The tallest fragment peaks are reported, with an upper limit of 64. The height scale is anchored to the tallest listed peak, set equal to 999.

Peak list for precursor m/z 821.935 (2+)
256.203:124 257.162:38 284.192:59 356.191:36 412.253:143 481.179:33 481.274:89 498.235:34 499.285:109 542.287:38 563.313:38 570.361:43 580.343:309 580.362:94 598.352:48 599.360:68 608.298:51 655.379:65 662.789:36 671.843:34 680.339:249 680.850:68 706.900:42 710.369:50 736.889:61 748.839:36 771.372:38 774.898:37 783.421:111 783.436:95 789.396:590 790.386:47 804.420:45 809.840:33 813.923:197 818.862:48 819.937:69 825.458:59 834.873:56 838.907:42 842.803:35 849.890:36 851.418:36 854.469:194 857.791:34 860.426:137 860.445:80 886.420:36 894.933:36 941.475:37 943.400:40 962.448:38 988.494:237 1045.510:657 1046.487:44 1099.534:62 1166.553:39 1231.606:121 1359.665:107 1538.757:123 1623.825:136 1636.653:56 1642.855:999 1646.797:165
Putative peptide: [Carbamidomethyl]-LLQSVGQAPESISEK
P(correct): 85%
Mods: carbamidomethylation on the N-terminus
Molecular formula: C70H119N19O26
Calculated monoisotopic mass: 1641.8574 Da
Cleavages seen: 9 of 14
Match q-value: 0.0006
Protein match: NEDD8-activating enzyme E1 regulatory subunit (Nae1, Q8VBW6)
Organism: Mus musculus
Precursor neutral mass: 1641.855 Da
Order taken from the database: P9-E10, S11-K15
Fragment ions:
256.203 124 a2
257.162 38 none
284.192 59 b2
356.191 36 VGQA internal
412.253 143 b3
481.179 33 none
481.274 89 b4-H2O
498.235 34 none
499.285 109 b4
542.287 38 none
563.313 38 y5
570.361 43 a5
580.343 309 b5-H2O
580.362 94 none
598.352 48 b5
599.360 68 none
608.298 51 none
655.379 65 b6
662.789 36 none
671.843 34 none
680.339 249 y13 2+
680.850 68 none
706.900 42 none
710.369 50 none
736.889 61 y14 2+
748.839 36 none
771.372 38 none
774.898 37 none
783.421 111 none
783.436 95 b7
789.396 590 y7
790.386 47 none
804.420 45 none
809.840 33 none
813.923 197 none
818.862 48 none
819.937 69 none
825.458 59 none
834.873 56 none
838.907 42 none
842.803 35 none
849.890 36 none
851.418 36 none
854.469 194 b8
857.791 34 none
860.426 137 none
860.445 80 y8
886.420 36 none
894.933 36 none
941.475 37 none
943.400 40 none
962.448 38 none
988.494 237 y9
1045.510 657 y10
1046.487 44 none
1099.534 62 none
1166.553 39 none
1231.606 121 y12
1359.665 107 y13
1538.757 123 none
1623.825 136 none
1636.653 56 none
1642.855 999 parent
1646.797 165 none

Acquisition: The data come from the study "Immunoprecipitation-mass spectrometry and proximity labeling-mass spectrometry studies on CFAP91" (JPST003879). The sample analysed here came from Mus musculus. The study asks which proteins interact with or lie close to the radial spoke 3 protein CFAP91 in mouse testis and sperm. Testis lysates from wild-type mice and from Cfap91 knockout mice rescued with a CFAP91-BioID2-3xFLAG transgene were immunoprecipitated with anti-FLAG. Sperm from the same genotypes were biotin-labelled and streptavidin pull-downs were analysed by LC-MS/MS. Sample details: method: nanoLC-MS/MS, timsTOF Pro. Digested with trypsin.